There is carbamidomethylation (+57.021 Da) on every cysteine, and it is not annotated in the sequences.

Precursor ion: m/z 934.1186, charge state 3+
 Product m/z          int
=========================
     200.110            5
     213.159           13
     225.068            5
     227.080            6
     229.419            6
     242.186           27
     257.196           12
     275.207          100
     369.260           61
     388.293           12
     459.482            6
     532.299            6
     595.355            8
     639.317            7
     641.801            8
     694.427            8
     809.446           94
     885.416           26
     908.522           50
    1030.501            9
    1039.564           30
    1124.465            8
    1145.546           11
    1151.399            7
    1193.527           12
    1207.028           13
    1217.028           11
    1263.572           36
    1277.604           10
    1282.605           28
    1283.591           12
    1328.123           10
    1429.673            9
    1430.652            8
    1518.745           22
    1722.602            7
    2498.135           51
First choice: LVRPEVDVMCTAFHDNEETFLKK plus a sodium ion in place of a proton (+21.982 Da), site not determined - highly likely
Precursor neutral mass: 2799.334 Da
Peak identities: {"b2": 213.159, "internal LK": 242.186, "y2-H2O": 257.196, "y2": 275.207, "b3": 369.260, "y3": 388.293, "b5": 595.355, "y10^2": 641.801, "b6": 694.427, "b7": 809.446, "b8": 908.522, "y8": 1030.501, "b9": 1039.564, "y9": 1145.546, "b20^2": 1207.028, "b21^2": 1263.572, "y10": 1282.605, "y11": 1429.673, "b13": 1518.745}

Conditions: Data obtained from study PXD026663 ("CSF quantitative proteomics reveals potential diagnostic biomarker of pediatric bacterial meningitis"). Organism: Homo sapiens. The sample: material: cerebrospinal fluid. The peptides result from digestion with trypsin. These spectra were measured on Q Exactive. Processing: isotope clusters collapsed and converted to charge 1; other peaks left as measured.